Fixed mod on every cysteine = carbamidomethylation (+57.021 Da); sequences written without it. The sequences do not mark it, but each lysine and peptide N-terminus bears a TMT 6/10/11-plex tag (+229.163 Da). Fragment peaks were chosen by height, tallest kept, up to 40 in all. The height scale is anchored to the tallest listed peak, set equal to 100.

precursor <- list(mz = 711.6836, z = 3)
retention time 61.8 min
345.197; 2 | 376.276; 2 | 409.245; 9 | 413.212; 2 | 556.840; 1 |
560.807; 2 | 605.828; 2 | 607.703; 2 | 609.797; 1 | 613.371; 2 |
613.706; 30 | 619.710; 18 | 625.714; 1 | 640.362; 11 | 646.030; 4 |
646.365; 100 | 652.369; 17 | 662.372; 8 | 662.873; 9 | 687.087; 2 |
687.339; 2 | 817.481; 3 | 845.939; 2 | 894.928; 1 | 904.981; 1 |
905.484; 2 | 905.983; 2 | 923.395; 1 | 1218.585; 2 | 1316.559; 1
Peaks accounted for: y1 +K 376.276 | y5 923.395 | y8 +S[Phospho]II 1316.559 | y10 2+ +KD 894.928 | b1 +D 345.197 | b3 +KD 817.481 | b3 2+ 409.245 | b6 2+ +S[Phospho]II 605.828 | y5-H3PO4 2+ 413.212 | y8-H3PO4 1218.585 | y8-H3PO4 2+ 609.797 | y10-H3PO4 2+ 845.939 | b6-H3PO4 2+ 556.840
Candidate peptides:
* DKDS[Phospho]IIS[Phospho]GRS[Phospho]K | fair, 75%

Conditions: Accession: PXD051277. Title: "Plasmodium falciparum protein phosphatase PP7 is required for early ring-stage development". The biological material was derived from Plasmodium falciparum 3D7. Conditions of this sample: strain: 3D7 DiCre PP7-HA:loxP; material: schizonts (saponin-lysed parasite pellet); medium: RPMI 1640 with Albumax II in human erythrocytes; extract: SMOAC phosphopeptide enrichment, basic reversed-phase fractionation; tmt channels: vehicle (DMSO) vs rapamycin-induced PP7 disruption, 5 each; fraction: fraction 4. Peptides were produced with trypsin as the protease. The measurements used Orbitrap Eclipse as the mass spectrometer and CID for fragmentation.